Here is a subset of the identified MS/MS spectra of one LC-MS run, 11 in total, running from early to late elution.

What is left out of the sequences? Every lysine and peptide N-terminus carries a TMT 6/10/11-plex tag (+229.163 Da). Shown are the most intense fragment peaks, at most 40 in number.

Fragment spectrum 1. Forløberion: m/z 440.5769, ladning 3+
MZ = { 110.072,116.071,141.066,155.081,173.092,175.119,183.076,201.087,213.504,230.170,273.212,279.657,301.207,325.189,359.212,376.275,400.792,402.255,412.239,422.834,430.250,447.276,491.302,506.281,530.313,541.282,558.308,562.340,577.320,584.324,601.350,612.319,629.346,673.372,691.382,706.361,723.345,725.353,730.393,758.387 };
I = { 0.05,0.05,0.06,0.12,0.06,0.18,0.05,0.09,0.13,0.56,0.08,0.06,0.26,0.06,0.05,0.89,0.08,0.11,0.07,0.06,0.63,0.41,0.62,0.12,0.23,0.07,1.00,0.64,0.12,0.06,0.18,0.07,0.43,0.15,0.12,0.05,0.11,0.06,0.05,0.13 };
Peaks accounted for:
  376.275 y1
  491.302 y2
  562.340 y3
  691.382 y4
  301.207 b1
  430.250 b2
  558.308 b3
  629.346 b4
  758.387 b5
  673.372 y4-18
  412.239 b2-18
  541.282 b3-17
  612.319 b4-17
  273.212 a1
  402.255 a2
  530.313 a3
  601.350 a4
  730.393 a5
  173.092 internal-AE-28
  183.076 internal-AE-18
  201.087 internal-AE
  230.170 cleaved tag
Putative IDs:
  AEQAEADK | firm
Calculated monoisotopic mass: 1318.7134 Da; Error: -3.5 ppm; Residues the ladder does not order: none

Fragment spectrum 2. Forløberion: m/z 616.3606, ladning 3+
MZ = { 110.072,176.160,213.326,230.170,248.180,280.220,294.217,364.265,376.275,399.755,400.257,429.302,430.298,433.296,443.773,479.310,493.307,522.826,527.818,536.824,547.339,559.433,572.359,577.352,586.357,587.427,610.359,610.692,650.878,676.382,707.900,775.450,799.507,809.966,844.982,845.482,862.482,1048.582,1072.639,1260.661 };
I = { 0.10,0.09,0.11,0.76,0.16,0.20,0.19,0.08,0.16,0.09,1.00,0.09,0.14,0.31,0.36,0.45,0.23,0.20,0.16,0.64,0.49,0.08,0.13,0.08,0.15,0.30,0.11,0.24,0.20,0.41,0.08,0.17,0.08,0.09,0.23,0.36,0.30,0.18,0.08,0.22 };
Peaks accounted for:
  376.275 y1
  433.296 y2
  547.339 y3
  676.382 y4
  775.450 y5
  862.482 y6
  1048.582 y8
  1260.661 y10
  587.427 b1
  294.217 b1^2
  799.507 b3
  400.257 b3^2
  443.773 b4^2
  493.307 b5^2
  1072.639 b6
  536.824 b6^2
  586.357 b7^2
  650.878 b8^2
  707.900 b9^2
  527.818 b6-18^2
  577.352 b7-18^2
  559.433 a1
  610.359 parent-18^3
  610.692 parent-17^3
  230.170 cleaved tag
Putative IDs:
  KPDSVSVENGK | firm
Calculated monoisotopic mass: 1846.0769 Da; Error: -9.1 ppm; Residues the ladder does not order: P2-D3

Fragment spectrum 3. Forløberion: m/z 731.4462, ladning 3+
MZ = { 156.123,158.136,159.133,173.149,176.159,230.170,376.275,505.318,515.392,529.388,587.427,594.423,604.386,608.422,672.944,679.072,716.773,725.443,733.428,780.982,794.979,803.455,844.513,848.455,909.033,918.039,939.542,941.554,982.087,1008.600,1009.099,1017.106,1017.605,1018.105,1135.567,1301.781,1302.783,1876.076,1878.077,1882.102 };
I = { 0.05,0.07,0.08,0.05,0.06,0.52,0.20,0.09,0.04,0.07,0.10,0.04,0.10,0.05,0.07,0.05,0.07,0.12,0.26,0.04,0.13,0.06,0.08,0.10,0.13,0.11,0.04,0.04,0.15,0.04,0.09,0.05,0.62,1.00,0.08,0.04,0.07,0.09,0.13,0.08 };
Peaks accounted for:
  376.275 y1
  505.318 y2
  604.386 y3
  733.428 y4
  848.455 y5
  1135.567 y8
  803.455 y10^2
  587.427 b1
  529.388 b3^2
  608.422 b5^2
  672.944 b6^2
  794.979 b8^2
  844.513 b9^2
  909.033 b10^2
  725.443 parent-18^3
  230.170 cleaved tag
Putative IDs:
  KLKGTEDEVEK | firm
Calculated monoisotopic mass: 2191.3235 Da; Error: -3.1 ppm; Residues the ladder does not order: L2-K3, G4-T5

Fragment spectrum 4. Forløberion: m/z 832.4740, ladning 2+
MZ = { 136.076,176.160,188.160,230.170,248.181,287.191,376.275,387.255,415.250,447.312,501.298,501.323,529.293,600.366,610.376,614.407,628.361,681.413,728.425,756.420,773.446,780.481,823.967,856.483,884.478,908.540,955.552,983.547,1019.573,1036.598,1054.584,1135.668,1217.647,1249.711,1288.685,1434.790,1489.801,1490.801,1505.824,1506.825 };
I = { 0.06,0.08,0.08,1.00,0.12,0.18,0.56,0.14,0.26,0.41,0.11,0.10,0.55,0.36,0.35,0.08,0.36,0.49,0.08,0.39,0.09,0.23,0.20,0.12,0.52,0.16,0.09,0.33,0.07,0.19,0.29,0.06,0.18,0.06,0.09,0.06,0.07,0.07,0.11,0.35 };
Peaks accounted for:
  376.275 y1
  447.312 y2
  610.376 y3
  681.413 y4
  780.481 y5
  908.540 y6
  1036.598 y7
  1135.668 y8
  1249.711 y9
  287.191 b1
  415.250 b2
  529.293 b3
  628.361 b4
  756.420 b5
  884.478 b6
  983.547 b7
  1054.584 b8
  1217.647 b9
  1288.685 b10
  1019.573 y7-17
  387.255 a2
  501.298 a3
  600.366 a4
  728.425 a5
  856.483 a6
  955.552 a7
  823.967 parent-17^2
  136.076 Imm-Y
  230.170 cleaved tag
Putative IDs:
  GQNVQQVAYAK | firm
Calculated monoisotopic mass: 1662.9459 Da; Error: -7.5 ppm; Residues the ladder does not order: none

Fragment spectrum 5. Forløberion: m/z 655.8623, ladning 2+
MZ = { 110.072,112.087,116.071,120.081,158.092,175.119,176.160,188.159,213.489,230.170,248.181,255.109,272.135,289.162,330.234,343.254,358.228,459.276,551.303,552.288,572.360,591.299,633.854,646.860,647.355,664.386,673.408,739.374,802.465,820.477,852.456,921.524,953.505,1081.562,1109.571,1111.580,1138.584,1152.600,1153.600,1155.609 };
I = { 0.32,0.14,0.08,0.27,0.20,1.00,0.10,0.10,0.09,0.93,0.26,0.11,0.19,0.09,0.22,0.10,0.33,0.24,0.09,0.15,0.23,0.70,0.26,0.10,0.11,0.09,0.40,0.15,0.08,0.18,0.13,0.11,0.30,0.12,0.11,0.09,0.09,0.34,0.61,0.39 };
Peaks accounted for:
  175.119 y1
  289.162 y2
  739.374 y6
  852.456 y7
  953.505 y8
  358.228 b1
  459.276 b2
  572.360 b3
  673.408 b4
  820.477 b5
  921.524 b6
  158.092 y1-17
  272.135 y2-17
  802.465 b5-18
  330.234 a1
  646.860 parent-18^2
  647.355 parent-17^2
  112.087 Imm-R-17
  120.081 Imm-F
  230.170 cleaved tag
Putative IDs:
  QTLTFTTNR | firm
Calculated monoisotopic mass: 1309.7193 Da; Error: -7.1 ppm; Residues the ladder does not order: none

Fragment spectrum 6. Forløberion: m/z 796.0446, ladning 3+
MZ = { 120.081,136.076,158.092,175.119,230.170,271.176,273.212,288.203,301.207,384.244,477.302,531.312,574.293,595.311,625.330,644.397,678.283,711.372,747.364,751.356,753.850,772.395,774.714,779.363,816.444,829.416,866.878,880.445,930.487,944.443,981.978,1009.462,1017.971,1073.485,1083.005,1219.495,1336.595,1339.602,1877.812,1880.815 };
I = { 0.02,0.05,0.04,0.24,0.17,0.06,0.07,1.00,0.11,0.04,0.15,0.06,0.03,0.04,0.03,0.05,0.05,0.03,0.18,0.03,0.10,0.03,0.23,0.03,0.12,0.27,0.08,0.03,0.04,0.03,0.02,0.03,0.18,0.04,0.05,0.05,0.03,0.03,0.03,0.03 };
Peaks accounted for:
  175.119 y1
  288.203 y2
  574.293 y5
  772.395 y7
  829.416 y8
  944.443 y9
  1073.485 y10
  753.850 y13^2
  301.207 b1
  595.311 b3
  880.445 b6
  779.363 b11^2
  158.092 y1-17
  271.176 y2-17
  384.244 b2-64
  531.312 b3-64
  644.397 b4-64
  816.444 b6-64
  930.487 b7-64
  273.212 a1
  774.714 parent-64^3
  120.081 Imm-F
  136.076 Imm-Y
  230.170 cleaved tag
Putative IDs:
  AM[Oxidation]FLGDNYREDGPTGNDIR | firm
Calculated monoisotopic mass: 2385.1222 Da; Error: -4.3 ppm; Residues the ladder does not order: M2-F3, L4-D6, N7-R9, P13-T14, G15-D17

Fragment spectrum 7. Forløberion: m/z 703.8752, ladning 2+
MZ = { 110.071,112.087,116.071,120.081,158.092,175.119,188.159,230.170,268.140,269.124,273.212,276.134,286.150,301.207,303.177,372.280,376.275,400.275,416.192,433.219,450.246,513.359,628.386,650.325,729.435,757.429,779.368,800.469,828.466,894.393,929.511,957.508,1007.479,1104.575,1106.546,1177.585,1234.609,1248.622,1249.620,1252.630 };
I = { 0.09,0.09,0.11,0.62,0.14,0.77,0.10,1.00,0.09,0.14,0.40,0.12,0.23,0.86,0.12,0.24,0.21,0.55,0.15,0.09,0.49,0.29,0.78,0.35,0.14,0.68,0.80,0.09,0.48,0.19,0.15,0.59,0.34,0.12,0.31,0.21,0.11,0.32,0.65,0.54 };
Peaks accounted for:
  175.119 y1
  303.177 y2
  450.246 y3
  650.325 y5
  779.368 y6
  894.393 y7
  1007.479 y8
  1106.546 y9
  301.207 b1
  400.275 b2
  513.359 b3
  628.386 b4
  757.429 b5
  828.466 b6
  957.508 b7
  1104.575 b8
  158.092 y1-17
  286.150 y2-17
  433.219 y3-17
  273.212 a1
  372.280 a2
  729.435 a5
  800.469 a6
  929.511 a7
  276.134 internal-FQ
  112.087 Imm-R-17
  120.081 Imm-F
  230.170 cleaved tag
Putative IDs:
  AVLDEAEFQR | firm
Calculated monoisotopic mass: 1405.7404 Da; Error: -3.3 ppm; Residues the ladder does not order: none

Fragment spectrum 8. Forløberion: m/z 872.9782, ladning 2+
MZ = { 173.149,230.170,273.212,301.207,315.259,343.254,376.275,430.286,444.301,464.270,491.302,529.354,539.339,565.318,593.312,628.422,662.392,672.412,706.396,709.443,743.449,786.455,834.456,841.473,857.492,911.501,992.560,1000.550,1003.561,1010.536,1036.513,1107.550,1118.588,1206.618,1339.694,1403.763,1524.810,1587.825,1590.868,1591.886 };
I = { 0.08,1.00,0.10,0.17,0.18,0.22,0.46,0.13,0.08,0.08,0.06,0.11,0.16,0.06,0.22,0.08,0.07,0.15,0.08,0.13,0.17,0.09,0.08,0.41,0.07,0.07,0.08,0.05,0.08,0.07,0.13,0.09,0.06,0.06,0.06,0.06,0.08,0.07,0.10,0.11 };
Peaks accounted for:
  376.275 y1
  539.339 y2
  709.443 y4
  911.501 y6
  301.207 b1
  464.270 b2
  593.312 b3
  706.396 b4
  834.456 b5
  1036.513 b7
  1107.550 b8
  1206.618 b9
  273.212 a1
  565.318 a3
  230.170 cleaved tag
Putative IDs:
  AYELQSDAVYK | firm
Calculated monoisotopic mass: 1743.9449 Da; Error: -1.7 ppm; Residues the ladder does not order: S6-D7

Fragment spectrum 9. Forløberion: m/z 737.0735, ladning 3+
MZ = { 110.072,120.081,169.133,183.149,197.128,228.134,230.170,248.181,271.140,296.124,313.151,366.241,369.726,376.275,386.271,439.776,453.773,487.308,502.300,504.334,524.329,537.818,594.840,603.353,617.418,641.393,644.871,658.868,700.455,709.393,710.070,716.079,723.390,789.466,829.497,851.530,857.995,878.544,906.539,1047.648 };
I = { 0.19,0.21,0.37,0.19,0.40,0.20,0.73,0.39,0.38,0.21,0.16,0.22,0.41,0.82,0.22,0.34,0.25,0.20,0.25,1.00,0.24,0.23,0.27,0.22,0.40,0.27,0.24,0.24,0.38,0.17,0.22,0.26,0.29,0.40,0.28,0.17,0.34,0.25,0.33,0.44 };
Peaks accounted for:
  376.275 y1
  504.334 y2
  617.418 y3
  386.271 b1
  906.539 b5
  453.773 b5^2
  502.300 b6^2
  537.818 b7^2
  594.840 b8^2
  658.868 b9^2
  723.390 b10^2
  487.308 y2-17
  700.455 y4-64
  829.497 y5-64
  878.544 a5
  120.081 Imm-F
  230.170 cleaved tag
Putative IDs:
  RIPYFPANQEM[Oxidation]LQK | firm
Calculated monoisotopic mass: 2208.2131 Da; Error: -6.5 ppm; Residues the ladder does not order: I2-F5

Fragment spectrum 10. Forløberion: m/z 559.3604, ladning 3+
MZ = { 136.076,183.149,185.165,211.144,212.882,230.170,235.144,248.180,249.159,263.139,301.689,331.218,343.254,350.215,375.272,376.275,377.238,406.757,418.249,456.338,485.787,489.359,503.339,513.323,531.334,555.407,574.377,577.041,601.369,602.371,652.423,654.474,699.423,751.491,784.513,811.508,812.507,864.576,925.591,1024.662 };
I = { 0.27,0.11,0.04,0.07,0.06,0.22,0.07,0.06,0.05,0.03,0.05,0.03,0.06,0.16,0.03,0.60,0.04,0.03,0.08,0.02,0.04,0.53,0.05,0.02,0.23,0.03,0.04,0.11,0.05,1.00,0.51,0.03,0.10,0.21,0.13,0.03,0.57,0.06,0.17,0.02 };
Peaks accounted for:
  376.275 y1
  489.359 y2
  652.423 y3
  751.491 y4
  864.576 y5
  331.218 b1
  418.249 b2
  531.334 b3
  602.371 b4
  699.423 b5
  812.507 b6
  925.591 b7
  1024.662 b8
  513.323 b3-18
  503.339 a3
  574.377 a4
  784.513 a6
  183.149 internal-PI-28
  211.144 internal-PI
  235.144 internal-VY-28
  263.139 internal-VY
  136.076 Imm-Y
  230.170 cleaved tag
Putative IDs:
  TSLAPIIVYIK | firm
Calculated monoisotopic mass: 1675.0690 Da; Error: -5.7 ppm; Residues the ladder does not order: none

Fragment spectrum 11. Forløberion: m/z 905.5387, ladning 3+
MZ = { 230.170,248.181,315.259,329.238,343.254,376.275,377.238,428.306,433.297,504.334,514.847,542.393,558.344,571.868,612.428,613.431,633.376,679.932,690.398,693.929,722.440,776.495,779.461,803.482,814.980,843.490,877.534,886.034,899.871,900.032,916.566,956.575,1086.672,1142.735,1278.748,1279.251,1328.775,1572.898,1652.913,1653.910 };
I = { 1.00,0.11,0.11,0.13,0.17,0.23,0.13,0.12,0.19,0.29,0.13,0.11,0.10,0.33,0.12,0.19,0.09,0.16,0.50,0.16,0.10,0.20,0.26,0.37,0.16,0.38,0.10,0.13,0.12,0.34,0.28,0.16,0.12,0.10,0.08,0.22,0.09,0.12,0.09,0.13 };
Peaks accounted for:
  376.275 y1
  433.297 y2
  504.334 y3
  633.376 y4
  690.398 y5
  803.482 y6
  916.566 y7
  1086.672 y9
  1328.775 y12
  1572.898 y14
  343.254 b1
  558.344 b4
  514.847 b6^2
  1142.735 b7
  571.868 b7^2
  693.929 b9^2
  722.440 b10^2
  779.461 b11^2
  814.980 b12^2
  843.490 b13^2
  900.032 b14^2
  956.575 b15^2
  315.259 a1
  899.871 parent-17^3
  230.170 cleaved tag
Putative IDs:
  LGSALKNPFGNAGLLLGEAGK | firm
Calculated monoisotopic mass: 2713.6099 Da; Error: -5.8 ppm; Residues the ladder does not order: G2-A4, L5-K6, P8-F9

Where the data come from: The sample was taken from Equus caballus. The study asks which molecular changes drive myofibrillar myopathy (MFM) in Warmblood horses. Gluteus medius biopsies from 5 MFM and 4 control Warmblood horses were profiled by TMT10 quantitative proteomics alongside a separate mRNA-seq dataset. The sample: strain: Warmblood; material: gluteus medius muscle; mixed groups: myofibrillar myopathy and control horses in one TMT10 set; extract: RIPA buffer protein extract, tryptic peptides. Cleaved with trypsin. Instrument for these spectra: Q Exactive HF.